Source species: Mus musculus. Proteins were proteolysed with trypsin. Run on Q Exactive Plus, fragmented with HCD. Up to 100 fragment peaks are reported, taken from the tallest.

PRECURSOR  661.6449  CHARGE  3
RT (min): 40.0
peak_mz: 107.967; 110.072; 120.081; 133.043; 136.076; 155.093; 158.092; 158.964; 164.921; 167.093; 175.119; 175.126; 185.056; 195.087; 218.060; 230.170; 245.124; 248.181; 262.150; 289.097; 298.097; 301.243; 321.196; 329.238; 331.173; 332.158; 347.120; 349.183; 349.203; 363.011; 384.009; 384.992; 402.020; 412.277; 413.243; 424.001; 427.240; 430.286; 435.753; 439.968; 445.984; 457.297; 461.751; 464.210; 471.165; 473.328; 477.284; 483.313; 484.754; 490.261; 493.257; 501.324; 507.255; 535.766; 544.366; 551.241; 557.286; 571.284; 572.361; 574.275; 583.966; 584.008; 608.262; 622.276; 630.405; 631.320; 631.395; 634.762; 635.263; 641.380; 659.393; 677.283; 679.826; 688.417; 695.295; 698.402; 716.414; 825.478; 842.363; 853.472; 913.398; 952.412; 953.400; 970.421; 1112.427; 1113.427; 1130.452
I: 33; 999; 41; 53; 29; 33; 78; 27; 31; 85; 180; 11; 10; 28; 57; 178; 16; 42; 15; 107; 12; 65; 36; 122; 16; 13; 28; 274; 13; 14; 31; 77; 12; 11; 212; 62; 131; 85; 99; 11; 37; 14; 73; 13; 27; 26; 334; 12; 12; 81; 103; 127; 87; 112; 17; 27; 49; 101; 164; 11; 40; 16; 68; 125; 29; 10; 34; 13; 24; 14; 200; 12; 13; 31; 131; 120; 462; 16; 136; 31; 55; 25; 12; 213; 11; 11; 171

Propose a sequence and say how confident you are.
(tmt)-VTAASGHC(cam)GAFSGSDSSR (prob. 99%)

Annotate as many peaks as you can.
imm. H = 110.072; imm. F = 120.081; imm. C(cam) = 133.043; y1-NH3 = 158.092; int GH-CO = 167.093; y1 = 175.119; int GH = 195.087; int C(cam)G = 218.060; cleaved tag = 230.170; y2-NH3 = 245.124; y2 = 262.150; int C(cam)GA = 289.097; int HC(cam) = 298.097; a1 = 301.243; b1 = 329.238; y3-H2O = 331.173; y3-NH3 = 332.158; int SGSD = 347.120; y3 = 349.183; b2-H2O = 412.277; b7++ = 427.240; b2 = 430.286; y4 = 464.210; a3 = 473.328; b3-H2O = 483.313; b3 = 501.324; b8++ = 507.255; b9++ = 535.766; a4 = 544.366; y5 = 551.241; b10++ = 571.284; b4 = 572.361; y6 = 608.262; a5 = 631.395; b5-H2O = 641.380; b5 = 659.393; y7-H2O = 677.283; a6 = 688.417; y7 = 695.295; b6-H2O = 698.402; b6 = 716.414; a7 = 825.478; y8 = 842.363; b7 = 853.472; y9 = 913.398; y10-H2O = 952.412; y10-NH3 = 953.400; y10 = 970.421; y11-NH3 = 1113.427; y11 = 1130.452

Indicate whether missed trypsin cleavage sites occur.
None were missed.

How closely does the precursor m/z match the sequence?
The computed m/z is 661.6444; the error is therefore +0.7 ppm.

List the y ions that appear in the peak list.
y1, y2, y3, y4, y5, y6, y7, y8, y9, y10 and y11.

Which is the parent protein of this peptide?
Constitutive coactivator of PPAR-gamma-like protein 1 (FAM120A, Q6A0A9), residues 910 to 927.